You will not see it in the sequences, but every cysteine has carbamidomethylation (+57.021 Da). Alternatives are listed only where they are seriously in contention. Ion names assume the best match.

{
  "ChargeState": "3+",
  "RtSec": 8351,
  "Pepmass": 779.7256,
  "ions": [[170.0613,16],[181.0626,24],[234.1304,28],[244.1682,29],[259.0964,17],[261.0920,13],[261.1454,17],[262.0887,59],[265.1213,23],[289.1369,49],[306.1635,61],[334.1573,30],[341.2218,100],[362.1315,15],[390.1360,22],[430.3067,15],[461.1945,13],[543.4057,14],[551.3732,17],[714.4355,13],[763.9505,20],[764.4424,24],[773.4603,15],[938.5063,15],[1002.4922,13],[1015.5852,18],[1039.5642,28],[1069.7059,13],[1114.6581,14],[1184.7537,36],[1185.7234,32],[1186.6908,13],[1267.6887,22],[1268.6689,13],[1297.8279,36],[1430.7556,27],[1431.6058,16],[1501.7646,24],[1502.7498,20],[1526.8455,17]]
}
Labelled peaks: 244.17 -> y2; 341.22 -> y3; 714.44 -> y6; 938.51 -> y8; 1039.56 -> y9; 1267.69 -> y11; 1430.76 -> y12; 1501.76 -> y13; 1002.49 -> y17 2+; 334.16 -> b2; 306.16 -> a2; 390.14 -> internal MEE
Top candidate: WFMEEIAYDITSHYPLPPK, 90%
PTMs: none
Explained intensity: 39%
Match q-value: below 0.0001
From protein: N-acetylgalactosaminyltransferase 7 (GALNT7, Q86SF2)
Location: 512-530
Observed mass: 2336.155 Da

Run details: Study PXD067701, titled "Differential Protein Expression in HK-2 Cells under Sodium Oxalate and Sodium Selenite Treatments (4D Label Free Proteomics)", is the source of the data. Origin (species): Homo sapiens. Recorded for this sample: strain: HK-2; material: cells. Protease for the digest: trypsin. Mass spectrometer Q Exactive, fragmentation HCD.